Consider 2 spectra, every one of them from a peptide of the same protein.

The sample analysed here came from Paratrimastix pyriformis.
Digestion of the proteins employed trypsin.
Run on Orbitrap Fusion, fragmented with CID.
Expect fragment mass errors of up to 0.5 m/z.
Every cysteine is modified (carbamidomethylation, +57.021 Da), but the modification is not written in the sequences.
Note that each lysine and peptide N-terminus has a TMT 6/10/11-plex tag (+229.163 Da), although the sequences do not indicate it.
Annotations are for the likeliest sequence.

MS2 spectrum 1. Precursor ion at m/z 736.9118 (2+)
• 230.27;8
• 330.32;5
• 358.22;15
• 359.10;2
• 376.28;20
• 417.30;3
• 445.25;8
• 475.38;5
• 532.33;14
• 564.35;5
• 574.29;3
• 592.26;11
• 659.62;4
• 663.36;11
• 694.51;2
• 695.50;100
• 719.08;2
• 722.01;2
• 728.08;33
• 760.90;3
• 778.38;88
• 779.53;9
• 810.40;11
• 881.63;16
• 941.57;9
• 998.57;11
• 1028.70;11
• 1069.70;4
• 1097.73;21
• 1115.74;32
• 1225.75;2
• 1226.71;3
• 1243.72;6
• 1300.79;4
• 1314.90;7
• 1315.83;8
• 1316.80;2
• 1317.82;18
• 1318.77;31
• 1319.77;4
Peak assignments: 330.32 a1, 358.22 b1, 359.10 b1 isotope, 376.28 y1, 417.30 a2, 445.25 b2, 475.38 y2, 532.33 y3, 564.35 a3, 574.29 b3-H2O, 592.26 b3, 663.36 b4, 695.50 y4, 728.08 p-H2O 2+, 778.38 b5, 779.53 b5 isotope, 810.40 y5, 881.63 y6, 941.57 b6, 998.57 b7, 1028.70 y7, 1069.70 a8, 1097.73 b8 or y8-H2O, 1115.74 y8
Best match: QSFADYGVK [99%]

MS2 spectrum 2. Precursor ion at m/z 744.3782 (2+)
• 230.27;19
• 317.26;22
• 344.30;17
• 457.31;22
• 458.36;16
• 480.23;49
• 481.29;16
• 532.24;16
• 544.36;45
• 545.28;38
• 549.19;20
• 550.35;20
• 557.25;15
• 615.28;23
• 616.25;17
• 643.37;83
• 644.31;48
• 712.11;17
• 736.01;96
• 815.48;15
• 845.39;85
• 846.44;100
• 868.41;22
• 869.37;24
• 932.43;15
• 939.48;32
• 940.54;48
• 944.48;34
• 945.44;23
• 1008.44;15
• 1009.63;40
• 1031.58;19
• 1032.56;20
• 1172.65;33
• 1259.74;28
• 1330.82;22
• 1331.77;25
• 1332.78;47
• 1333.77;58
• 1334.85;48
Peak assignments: 317.26 b1, 480.23 b2, 481.29 b2 isotope, 532.24 y5-NH3, 549.19 y5, 615.28 a3, 643.37 b3, 845.39 y8, 868.41 b5, 939.48 b6, 1008.44 y9
Best match: SYYPQAPYGGR [99%]

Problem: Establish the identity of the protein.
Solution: Glycine-rich RNA binding protein (PAPYR_9071, A0ABQ8U990).

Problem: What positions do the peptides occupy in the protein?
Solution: SYYPQAPYGGR (417-427), QSFADYGVK (468-476).

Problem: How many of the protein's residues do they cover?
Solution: Sequence coverage is 4% (20 of 547 residues).